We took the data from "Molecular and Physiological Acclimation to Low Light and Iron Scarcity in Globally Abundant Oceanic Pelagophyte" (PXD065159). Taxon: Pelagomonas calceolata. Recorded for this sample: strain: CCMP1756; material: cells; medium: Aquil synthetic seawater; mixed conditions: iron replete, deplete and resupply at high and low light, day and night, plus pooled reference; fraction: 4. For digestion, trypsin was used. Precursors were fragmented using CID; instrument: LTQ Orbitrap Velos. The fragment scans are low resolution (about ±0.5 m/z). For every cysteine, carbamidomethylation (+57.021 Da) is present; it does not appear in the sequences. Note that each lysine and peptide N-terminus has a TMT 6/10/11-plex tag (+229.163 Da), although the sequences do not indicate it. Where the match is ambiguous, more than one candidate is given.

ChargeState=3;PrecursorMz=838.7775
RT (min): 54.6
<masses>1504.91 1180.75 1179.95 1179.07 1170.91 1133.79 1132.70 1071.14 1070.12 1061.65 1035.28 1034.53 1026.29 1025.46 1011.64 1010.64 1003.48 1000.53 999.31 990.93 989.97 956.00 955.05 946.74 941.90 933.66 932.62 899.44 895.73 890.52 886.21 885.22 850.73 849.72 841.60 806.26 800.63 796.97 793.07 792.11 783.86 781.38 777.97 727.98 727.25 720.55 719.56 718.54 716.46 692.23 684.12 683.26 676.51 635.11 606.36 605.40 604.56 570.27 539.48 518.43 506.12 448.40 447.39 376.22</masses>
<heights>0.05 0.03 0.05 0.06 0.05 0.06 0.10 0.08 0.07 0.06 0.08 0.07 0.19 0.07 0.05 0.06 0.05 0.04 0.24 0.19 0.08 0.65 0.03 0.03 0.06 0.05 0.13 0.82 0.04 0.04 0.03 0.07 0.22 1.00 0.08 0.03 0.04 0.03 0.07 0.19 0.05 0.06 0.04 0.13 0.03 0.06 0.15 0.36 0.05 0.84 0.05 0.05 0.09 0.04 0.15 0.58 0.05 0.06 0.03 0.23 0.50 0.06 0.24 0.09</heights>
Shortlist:
* RLPNANDEQDAEDVLSAAK (firm, 99%)
Formula: C100[13C]8H178N28[15N]2O38
Precursor error: -0.8 ppm
Observed mass: 2513.311 Da
Marked peaks: 376.22 (y1), 447.39 (y2), 518.43 (y3), 605.40 (y4), 718.54 (y5), 932.62 (y7), 1061.65 (y8), 1132.70 (y9), 1504.91 (y12), 1010.64 (b7), 506.12 (b7^2), 692.23 (b10^2), 792.11 (b12^2), 849.72 (b13^2), 999.31 (b16^2), 1034.53 (b17^2), 1070.12 (b18^2), 800.63 (y6-17), 989.97 (b16-18^2), 606.36 (y4 13C), 719.56 (y5 13C), 933.66 (y7 13C), 1011.64 (b7 13C), 1133.79 (y9 13C)